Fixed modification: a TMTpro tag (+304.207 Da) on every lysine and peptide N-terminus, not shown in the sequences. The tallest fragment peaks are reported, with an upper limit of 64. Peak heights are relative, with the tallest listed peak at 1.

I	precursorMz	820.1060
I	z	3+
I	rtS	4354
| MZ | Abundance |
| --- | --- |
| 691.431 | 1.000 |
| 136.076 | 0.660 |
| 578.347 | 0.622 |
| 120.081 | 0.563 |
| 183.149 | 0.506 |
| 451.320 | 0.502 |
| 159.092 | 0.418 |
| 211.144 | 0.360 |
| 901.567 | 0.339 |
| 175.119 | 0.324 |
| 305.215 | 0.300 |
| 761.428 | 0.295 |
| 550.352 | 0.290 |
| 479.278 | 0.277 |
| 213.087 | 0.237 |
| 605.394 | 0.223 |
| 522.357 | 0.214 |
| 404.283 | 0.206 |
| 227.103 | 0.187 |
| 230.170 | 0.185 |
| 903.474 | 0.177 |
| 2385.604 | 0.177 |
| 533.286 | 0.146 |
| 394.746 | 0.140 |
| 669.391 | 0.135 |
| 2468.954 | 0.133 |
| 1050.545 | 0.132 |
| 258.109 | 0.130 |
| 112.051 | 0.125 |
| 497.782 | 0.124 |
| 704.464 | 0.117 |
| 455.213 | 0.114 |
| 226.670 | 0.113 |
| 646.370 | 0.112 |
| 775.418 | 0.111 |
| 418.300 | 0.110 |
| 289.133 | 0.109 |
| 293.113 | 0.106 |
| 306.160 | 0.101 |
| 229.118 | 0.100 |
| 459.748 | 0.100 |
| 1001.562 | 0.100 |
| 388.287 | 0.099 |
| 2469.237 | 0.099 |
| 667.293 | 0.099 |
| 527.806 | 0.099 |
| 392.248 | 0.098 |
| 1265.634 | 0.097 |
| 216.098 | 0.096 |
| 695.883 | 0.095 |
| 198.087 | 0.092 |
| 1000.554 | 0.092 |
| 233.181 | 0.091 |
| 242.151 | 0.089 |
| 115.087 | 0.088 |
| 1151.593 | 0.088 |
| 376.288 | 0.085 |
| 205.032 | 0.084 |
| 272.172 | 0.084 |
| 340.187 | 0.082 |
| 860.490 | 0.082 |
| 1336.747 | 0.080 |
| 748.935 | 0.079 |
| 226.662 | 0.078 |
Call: SSVLPLYENTFQELQVMR
Reliability: near certain
Alternative assignments: none close
Mass error: +2.6 ppm
Bond coverage: 14 of 17
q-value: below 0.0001
From protein: Protein ITPRID2 (ITPRID2, P28290)
Ions assigned:
ion	m/z
imm(F)	120.08
imm(Y)	136.08
y1	175.12
int(LP-CO)	183.15
int(NT-H2O)	198.09
int(LP)	211.14
int(NT)	216.10
int(LQ)	242.15
int(QE)	258.11
y2-NH3	289.13
int(YE)	293.11
whole tag	305.22
y2	306.16
b1	392.25
b2	479.28
y4	533.29
a3	550.35
b3	578.35
y5	646.37
b4	691.43
y6	775.42
b6	901.57
y7	903.47
y8	1050.55
y9	1151.59
y10	1265.63

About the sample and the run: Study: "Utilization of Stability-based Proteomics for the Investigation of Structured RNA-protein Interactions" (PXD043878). This one is from Homo sapiens. Sample conditions: strain: LNCaP; material: nuclear lysate. Proteins were cut into peptides with trypsin. Run on Orbitrap Exploris 480, fragmented with HCD.